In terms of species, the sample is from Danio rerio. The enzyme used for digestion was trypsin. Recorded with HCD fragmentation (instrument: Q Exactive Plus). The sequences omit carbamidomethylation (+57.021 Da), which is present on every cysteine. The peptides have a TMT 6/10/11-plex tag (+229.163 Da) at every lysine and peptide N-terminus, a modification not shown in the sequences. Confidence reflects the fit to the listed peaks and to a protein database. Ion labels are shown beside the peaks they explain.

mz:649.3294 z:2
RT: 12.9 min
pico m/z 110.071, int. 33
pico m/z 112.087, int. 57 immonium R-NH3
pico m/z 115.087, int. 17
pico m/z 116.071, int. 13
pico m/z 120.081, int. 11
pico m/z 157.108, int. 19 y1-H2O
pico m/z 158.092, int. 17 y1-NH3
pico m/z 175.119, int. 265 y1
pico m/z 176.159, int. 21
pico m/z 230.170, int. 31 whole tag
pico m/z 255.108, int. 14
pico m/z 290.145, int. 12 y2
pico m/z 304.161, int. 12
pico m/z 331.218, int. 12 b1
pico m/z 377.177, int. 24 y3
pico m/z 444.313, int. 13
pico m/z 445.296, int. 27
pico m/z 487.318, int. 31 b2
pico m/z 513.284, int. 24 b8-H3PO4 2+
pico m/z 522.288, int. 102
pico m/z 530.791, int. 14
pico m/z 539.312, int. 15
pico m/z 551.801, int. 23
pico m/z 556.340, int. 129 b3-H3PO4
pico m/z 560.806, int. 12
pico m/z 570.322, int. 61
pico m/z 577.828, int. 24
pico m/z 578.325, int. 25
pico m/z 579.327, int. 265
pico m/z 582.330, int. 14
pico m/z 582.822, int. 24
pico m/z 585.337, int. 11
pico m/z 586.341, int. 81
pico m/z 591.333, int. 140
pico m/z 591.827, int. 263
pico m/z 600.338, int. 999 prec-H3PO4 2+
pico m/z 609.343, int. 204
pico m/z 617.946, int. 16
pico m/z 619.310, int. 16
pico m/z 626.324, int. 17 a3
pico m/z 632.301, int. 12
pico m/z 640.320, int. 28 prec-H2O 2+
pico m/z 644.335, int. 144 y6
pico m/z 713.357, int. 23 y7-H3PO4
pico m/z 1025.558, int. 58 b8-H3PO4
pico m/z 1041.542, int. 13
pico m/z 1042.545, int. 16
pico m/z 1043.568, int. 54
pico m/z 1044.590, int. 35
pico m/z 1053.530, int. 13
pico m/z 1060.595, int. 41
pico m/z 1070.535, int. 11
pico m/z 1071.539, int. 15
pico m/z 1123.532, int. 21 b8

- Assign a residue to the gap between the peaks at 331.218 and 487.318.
  A difference of 156.100 is observed; it matches arginine (R), residue mass 156.101.

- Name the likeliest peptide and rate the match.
    TRS[Phospho]PGISDR | confident, 99%

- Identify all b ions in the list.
  b1, b2 and b8.

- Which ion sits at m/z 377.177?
  At m/z 377.177: y3, corresponding to the last 3 residues (SDR), charge 1+.

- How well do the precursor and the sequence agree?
  Calculation gives m/z 649.3268, hence an error of +4.0 ppm.